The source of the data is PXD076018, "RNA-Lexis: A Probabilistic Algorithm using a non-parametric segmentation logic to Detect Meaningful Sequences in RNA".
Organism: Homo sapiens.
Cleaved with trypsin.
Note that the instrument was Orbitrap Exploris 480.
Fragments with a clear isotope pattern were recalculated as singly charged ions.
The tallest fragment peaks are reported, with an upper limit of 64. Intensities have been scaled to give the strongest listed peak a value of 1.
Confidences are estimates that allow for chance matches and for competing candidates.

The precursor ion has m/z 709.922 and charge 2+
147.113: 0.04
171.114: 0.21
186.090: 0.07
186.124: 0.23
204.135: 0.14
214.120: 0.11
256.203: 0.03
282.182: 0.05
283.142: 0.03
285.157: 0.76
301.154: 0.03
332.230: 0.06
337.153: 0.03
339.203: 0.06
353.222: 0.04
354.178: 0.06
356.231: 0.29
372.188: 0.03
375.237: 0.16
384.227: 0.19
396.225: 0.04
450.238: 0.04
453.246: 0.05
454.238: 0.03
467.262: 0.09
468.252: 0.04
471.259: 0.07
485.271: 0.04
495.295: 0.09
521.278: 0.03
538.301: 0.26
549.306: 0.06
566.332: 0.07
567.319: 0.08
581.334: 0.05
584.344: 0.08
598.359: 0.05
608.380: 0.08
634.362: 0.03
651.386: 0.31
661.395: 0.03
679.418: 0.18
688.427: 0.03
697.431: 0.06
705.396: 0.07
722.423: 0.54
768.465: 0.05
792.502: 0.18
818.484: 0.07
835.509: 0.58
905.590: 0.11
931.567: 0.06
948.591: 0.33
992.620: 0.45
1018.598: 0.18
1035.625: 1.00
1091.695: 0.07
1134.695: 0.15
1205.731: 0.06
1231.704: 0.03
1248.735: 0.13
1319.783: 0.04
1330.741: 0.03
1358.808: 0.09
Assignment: VANVSLLALYK[Carbamyl]GK
Confidence: very likely, 90%
Chemical formula: C65H111N17O18
Theoretical neutral mass: 1417.8293 Da
Explained intensity: 77%
Source protein: Small ribosomal subunit protein uS12 (RPS23, P62266)
Position in protein: 125-137
Taxon: Homo sapiens
Precursor neutral mass: 1417.829 Da
Ion assignments: 147.113 y1, 171.114 b2, 186.090 AN internal, 186.124 y2-18, 204.135 y2, 214.120 NV internal, 283.142 NVS-18 internal, 285.157 b3, 301.154 NVS internal, 356.231 a4, 372.188 ANVS internal, 375.237 y3, 384.227 b4, 453.246 b5-18, 471.259 b5, 521.278 y4-17, 538.301 y4, 566.332 b6-18, 567.319 b6-17, 584.344 b6, 634.362 y5-17, 651.386 y5, 679.418 b7-18, 697.431 b7, 705.396 y6-17, 722.423 y6, 768.465 b8, 818.484 y7-17, 835.509 y7, 931.567 y8-17, 948.591 y8, 1018.598 y9-17, 1035.625 y9, 1134.695 y10, 1231.704 y11-17, 1248.735 y11, 1319.783 y12